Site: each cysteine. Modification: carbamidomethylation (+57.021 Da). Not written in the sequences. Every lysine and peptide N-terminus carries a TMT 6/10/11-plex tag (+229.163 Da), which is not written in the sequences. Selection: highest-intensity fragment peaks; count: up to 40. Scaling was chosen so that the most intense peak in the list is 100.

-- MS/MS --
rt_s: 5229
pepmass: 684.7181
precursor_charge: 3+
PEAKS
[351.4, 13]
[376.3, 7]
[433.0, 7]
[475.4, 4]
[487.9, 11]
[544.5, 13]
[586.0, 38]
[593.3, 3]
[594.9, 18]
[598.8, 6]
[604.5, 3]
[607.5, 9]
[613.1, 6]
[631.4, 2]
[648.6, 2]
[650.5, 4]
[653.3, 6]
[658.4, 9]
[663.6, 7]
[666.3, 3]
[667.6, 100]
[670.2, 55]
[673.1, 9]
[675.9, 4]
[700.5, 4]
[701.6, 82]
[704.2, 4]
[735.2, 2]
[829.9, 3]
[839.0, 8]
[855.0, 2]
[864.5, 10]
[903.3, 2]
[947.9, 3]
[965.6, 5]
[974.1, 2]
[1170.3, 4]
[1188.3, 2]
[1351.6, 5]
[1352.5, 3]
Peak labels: y1+ (376.3) | y2+ (475.4) | y3+ (604.5) | y4+ (701.6) | y4++ (351.4) | y5+ (864.5) | y5++ (433.0) | y6+ (965.6) | b7++ (487.9) | b8++ (544.5) | b9++ (594.9) | b10+ (1351.6) | b13++ (839.0) | b9-H2O++ (586.0) | b10-H2O++ (667.6) | b13-H2O++ (829.9) | b10+ 13C (1352.5)
Matches:
* DVTTEQALTYPEVK - 90%
Formula: C86[13C]8H152N18[15N]2O30 | Theoretical neutral mass: 2051.1192 Da | Precursor mass error: +6.4 ppm | Matched intensity: 69% | Cleavages seen: 7 of 13 | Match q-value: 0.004 | Taxon: Homo sapiens | Termini: one end was not made by the enzyme | Order not fixed by the main ion series: D1-A7

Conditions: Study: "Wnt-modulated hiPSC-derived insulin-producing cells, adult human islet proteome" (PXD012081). This sample is of Homo sapiens origin. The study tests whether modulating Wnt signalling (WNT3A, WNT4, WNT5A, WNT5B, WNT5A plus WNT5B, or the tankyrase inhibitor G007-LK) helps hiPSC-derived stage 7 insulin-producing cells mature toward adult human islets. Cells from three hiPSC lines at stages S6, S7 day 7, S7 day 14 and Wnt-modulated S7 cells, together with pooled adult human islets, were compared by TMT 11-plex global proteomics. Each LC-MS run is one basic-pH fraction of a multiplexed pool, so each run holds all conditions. Sample details: run type: fraction series; material: hiPSC-derived pancreatic endocrine cells and adult pancreatic islets (mixed in TMT pool); extract: basic pH reversed-phase peptide fraction. The enzyme used for digestion was trypsin. The mass spectrometer used was Orbitrap Fusion, with CID as the fragmentation method. MS2 resolution: low (0.5 m/z tolerance).